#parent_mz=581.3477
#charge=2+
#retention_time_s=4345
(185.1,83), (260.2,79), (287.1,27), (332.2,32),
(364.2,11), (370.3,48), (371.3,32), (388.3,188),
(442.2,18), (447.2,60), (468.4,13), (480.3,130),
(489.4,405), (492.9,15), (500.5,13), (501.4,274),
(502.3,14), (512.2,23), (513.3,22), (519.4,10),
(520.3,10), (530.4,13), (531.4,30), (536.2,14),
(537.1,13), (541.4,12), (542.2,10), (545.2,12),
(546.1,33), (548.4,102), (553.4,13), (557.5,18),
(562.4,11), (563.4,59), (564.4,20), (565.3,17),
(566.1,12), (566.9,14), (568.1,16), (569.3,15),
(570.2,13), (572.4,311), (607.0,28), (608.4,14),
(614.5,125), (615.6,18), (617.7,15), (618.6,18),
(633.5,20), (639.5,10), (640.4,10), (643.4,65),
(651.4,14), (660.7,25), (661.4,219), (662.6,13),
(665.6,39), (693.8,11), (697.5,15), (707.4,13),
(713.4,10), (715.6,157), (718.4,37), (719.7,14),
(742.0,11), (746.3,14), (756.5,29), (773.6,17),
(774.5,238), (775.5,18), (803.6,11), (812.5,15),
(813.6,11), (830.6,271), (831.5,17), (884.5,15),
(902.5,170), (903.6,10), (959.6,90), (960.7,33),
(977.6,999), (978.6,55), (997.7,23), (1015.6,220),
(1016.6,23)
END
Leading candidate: AIFDTLLQIK (0.99)
Modifications: none | Precursor mass error: +0.3 ppm | Explained intensity: 83% | Order not shown by the fragments: A1-I2
Fragment matches:
* 185.1 = b_2
* 260.2 = y_2
* 332.2 = b_3
* 370.3 = y_3-18
* 388.3 = y_3
* 447.2 = b_4
* 480.3 = y_8-18^2+
* 489.4 = y_8^2+
* 501.4 = y_4
* 502.3 = y_4 isotope
* 548.4 = b_5
* 572.4 = precursor-18^2+
* 614.5 = y_5
* 615.6 = y_5 isotope
* 633.5 = a_6
* 643.4 = b_6-18
* 661.4 = b_6
* 715.6 = y_6
* 756.5 = b_7-18
* 774.5 = b_7
* 775.5 = b_7 isotope
* 830.6 = y_7
* 831.5 = y_7 isotope
* 902.5 = b_8
* 903.6 = b_8 isotope
* 959.6 = y_8-18
* 977.6 = y_8
* 978.6 = y_8 isotope
* 997.7 = b_9-18
* 1015.6 = b_9
* 1016.6 = b_9 isotope

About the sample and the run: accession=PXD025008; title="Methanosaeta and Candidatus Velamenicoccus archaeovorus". Conditions of this sample: run type: fraction series; organism: Methanosaeta and Candidatus Velamenicoccus archaeovorus (enrichment culture); material: cells; medium: methanogenic medium with limonene as carbon source; fraction: gel slice 10. The digestion used trypsin. MS2 spectra: CID, acquired on LTQ Orbitrap Velos. The fragment scans are low resolution (about ±0.5 m/z).